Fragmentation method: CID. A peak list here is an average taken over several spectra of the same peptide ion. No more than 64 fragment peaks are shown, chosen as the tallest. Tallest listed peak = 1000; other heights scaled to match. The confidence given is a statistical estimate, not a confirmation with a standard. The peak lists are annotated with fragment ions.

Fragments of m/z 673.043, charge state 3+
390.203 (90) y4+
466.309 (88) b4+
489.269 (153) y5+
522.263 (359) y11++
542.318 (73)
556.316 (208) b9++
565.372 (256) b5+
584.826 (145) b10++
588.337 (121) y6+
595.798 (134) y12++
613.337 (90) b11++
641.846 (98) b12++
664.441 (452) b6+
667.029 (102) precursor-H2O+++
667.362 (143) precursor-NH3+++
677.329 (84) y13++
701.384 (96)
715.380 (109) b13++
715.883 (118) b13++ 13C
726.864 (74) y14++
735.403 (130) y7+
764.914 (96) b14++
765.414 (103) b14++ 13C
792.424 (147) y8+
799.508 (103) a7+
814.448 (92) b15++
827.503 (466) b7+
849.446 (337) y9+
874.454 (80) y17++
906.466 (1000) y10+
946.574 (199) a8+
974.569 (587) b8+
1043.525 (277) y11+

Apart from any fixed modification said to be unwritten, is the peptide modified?
No, there is none to report.

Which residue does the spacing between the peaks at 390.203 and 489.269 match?
That is a gap of 99.066, so it matches valine (V) (residue mass 99.068).

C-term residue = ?
Residue: arginine (R).

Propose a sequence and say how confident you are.
RLPVVVYFHGGGFVVGSAR
Confidence in the match: 0.99

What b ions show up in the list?
b4, b5, b6, b7, b8, b9, b10, b11, b12, b13, b14 and b15.